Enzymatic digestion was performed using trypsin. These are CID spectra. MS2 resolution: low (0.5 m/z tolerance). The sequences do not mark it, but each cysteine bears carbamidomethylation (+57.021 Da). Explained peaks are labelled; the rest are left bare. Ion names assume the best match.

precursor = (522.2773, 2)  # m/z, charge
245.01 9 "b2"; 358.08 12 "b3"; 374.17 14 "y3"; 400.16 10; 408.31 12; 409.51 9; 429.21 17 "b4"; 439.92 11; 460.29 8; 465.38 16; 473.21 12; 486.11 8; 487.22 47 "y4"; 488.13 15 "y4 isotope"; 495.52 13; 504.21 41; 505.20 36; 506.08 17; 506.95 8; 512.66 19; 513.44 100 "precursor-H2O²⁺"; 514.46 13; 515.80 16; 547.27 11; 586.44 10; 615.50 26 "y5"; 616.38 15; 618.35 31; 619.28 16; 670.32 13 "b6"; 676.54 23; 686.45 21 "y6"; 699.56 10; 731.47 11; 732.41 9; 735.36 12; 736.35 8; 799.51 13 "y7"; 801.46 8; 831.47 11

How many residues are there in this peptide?
9 residues.

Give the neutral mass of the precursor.
1042.540 Da; that is (m/z − 1.00728) times 2.

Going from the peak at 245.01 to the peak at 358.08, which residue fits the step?
They sit 113.07 apart, and that matches leucine or isoleucine (L/I) (residue mass 113.08).

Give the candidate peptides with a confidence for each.
DELAQLQAR, 0.99

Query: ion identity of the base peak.
Identity of m/z 513.44: precursor-H2O²⁺ - the whole peptide after loss of water.

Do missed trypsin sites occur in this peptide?
Zero.